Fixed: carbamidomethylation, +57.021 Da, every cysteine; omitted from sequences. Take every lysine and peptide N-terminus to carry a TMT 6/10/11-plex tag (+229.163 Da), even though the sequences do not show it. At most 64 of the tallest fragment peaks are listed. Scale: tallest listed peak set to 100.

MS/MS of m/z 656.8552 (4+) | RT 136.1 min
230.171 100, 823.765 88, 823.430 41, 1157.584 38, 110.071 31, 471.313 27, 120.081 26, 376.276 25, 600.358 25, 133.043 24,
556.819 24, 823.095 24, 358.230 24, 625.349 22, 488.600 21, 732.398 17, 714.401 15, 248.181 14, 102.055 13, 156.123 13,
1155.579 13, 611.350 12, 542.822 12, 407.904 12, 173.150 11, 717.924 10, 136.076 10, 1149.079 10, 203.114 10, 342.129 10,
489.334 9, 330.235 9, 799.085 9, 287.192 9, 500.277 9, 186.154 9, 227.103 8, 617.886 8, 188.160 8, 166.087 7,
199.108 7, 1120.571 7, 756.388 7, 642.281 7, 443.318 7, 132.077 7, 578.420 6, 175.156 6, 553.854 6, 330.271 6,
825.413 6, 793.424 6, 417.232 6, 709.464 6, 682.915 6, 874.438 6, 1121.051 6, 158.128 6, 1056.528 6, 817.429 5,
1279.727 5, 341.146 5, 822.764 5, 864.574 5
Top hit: GAIENCCRAEQEIMKK
ID confidence: 0.99
Modified residues: only the fixed ones | Calculated monoisotopic mass: 2623.3853 Da | Precursor mass error: +2.4 ppm | Share of listed intensity explained: 34% | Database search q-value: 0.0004 | Protein: Insulin-like growth factor 2 mRNA-binding protein 1 (Igf2bp1, O88477) | Measured neutral mass: 2623.392 Da | Order not shown by the fragments: C7-R8, A9-E10, M14-K15
Peak identities: 230.17 (cleaved tag), 471.31 (b3), 376.28 (y1), 600.36 (b4), 133.04 (imm C(cam)), 358.23 (b2), 714.40 (b5), 102.06 (imm E), 717.92 (y8++), 489.33 (y4++), 330.24 (a2), 287.19 (b1), 617.89 (y6++), 443.32 (a3), 553.85 (y5++), 874.44 (b6), 864.57 (y3)

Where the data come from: Biological source: Mus musculus. Sample conditions: strain: C3H/10T1/2; material: cell lysate; extract: 4xS1m aptamer RNA pulldown, RNase A eluate. Enzymatic digestion was performed using trypsin. Instrument used: LTQ Orbitrap Elite. Fragmentation used: HCD.